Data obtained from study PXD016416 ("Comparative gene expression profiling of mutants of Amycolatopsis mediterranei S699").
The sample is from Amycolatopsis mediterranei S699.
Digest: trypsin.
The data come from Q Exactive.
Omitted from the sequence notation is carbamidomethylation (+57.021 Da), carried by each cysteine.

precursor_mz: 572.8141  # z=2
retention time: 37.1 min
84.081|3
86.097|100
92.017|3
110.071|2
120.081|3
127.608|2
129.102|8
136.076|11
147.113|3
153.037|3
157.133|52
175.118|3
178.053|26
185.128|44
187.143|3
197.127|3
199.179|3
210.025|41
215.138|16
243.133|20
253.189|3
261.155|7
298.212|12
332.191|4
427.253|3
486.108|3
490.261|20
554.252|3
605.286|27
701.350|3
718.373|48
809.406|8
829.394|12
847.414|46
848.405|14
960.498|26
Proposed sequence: ALIELDGTANK (prob. 0.99)
Molecular formula: C49H85N13O18 | Calculated monoisotopic mass: 1143.6136 Da | Cleavages seen: 8 of 10 | Protein: Enolase (eno, A0A9R0P5Q3) | Position in protein: 93-103 | Protein's organism: Amycolatopsis mediterranei | Measured neutral mass: 1143.614 Da | Order not shown by the fragments: A1-L2, G7-T8
Fragment assignments: y1 147.113, y2 261.155, y3 332.191, y5 490.261, y6 605.286, y7 718.373, y8 847.414, y9 960.498, b2 185.128, b3 298.212, b4 427.253, y1-H2O 129.102, y7-NH3 701.350, a2 157.133, IE-CO internal 215.138, IE internal 243.133, K-NH3 immonium 84.081, L/I immonium 86.097